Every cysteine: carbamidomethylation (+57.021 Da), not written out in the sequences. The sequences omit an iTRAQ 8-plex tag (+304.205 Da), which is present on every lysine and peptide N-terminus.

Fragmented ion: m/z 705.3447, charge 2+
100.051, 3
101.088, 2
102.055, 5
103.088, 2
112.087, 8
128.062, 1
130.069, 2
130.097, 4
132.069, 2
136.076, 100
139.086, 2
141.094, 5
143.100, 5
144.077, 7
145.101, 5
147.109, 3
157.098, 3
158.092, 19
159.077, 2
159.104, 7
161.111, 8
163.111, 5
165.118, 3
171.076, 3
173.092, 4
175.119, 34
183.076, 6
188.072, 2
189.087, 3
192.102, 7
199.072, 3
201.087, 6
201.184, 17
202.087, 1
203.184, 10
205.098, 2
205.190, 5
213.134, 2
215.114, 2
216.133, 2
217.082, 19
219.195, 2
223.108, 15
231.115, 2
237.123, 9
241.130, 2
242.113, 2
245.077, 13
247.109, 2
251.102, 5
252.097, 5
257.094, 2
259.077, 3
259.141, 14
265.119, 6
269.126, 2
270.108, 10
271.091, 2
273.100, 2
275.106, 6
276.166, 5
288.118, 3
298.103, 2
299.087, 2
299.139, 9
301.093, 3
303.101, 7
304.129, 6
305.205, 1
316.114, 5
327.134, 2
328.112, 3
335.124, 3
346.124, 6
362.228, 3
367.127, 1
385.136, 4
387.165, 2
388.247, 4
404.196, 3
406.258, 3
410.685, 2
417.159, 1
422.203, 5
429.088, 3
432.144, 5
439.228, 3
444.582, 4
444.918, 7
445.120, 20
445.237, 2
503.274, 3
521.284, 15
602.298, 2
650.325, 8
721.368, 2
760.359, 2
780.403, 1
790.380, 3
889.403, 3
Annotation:
y1+ +R	175.12
y2+ +T	276.17
y3+ +Y	439.23
y4+ +Y	602.30
y6+ +AS	760.36
y7+ +E	889.40
b1+ +T	406.26
b2+ +D	521.28
b3+ +E	650.33
b4+ +A	721.37
y1-NH3+	158.09
y2-NH3+	259.14
y3-NH3+	422.20
b2-H2O+	503.27
b5-H2O+	790.38
internal EAS-H2O	270.11
internal EAS	288.12
internal DEA-H2O	298.10
internal DEA	316.11
immonium E	102.06
immonium R-NH3	112.09
immonium Y	136.08
ID: TDEASYYTR (99%)
Mods: only the fixed ones; Formula: C54[13C]7H92N15[15N]O22; Monoisotopic mass: 1408.6777 Da; Intensity explained: 42%; Cleavages seen: 8 of 8; Neutral mass: 1408.675 Da

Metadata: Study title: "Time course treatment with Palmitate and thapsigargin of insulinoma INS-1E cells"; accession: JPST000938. Organism: Rattus rattus. Recorded for this sample: material: INS-1E insulinoma cells; strain: INS-1E. Peptides were produced with trypsin as the protease. The mass spectrometer used was LTQ Orbitrap Velos, with HCD as the fragmentation method.